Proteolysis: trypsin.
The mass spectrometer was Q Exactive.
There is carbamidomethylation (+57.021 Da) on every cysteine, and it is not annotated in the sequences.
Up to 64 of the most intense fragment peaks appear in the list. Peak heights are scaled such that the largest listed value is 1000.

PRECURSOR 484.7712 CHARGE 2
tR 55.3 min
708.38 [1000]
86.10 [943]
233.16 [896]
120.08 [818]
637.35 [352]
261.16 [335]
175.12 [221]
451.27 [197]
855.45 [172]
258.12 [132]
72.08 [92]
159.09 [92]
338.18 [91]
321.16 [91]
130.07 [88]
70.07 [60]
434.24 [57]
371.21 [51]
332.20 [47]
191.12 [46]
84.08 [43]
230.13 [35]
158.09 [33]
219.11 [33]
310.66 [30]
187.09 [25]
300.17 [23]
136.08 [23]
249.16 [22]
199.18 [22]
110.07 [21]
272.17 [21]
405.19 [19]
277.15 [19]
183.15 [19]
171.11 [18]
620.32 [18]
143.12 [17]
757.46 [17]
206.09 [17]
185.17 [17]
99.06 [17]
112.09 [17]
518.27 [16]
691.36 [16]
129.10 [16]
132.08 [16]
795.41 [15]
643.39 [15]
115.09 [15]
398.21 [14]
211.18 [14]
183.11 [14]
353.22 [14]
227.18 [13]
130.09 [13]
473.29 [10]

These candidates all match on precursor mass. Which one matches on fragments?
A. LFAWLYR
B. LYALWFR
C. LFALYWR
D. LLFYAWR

Option A: LFAWLYR.

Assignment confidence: 0.99
Matched peaks: 86.10 -> Imm-L/I | 112.09 -> Imm-R-NH3 | 120.08 -> Imm-F | 136.08 -> Imm-Y | 158.09 -> y1-NH3 | 159.09 -> Imm-W | 175.12 -> y1 | 191.12 -> FA-CO internal | 219.11 -> FA internal | 230.13 -> AW-CO internal | 233.16 -> a2 | 249.16 -> LY-CO internal | 258.12 -> AW internal | 261.16 -> b2 | 272.17 -> WL-CO internal | 277.15 -> LY internal | 300.17 -> WL internal | 310.66 -> y4-NH3^2+ | 321.16 -> y2-NH3 | 332.20 -> b3 | 338.18 -> y2 | 371.21 -> AWL internal | 405.19 -> FAW internal | 434.24 -> y3-NH3 | 451.27 -> y3 | 518.27 -> b4 | 620.32 -> y4-NH3 | 637.35 -> y4 | 691.36 -> y5-NH3 | 708.38 -> y5 | 855.45 -> y6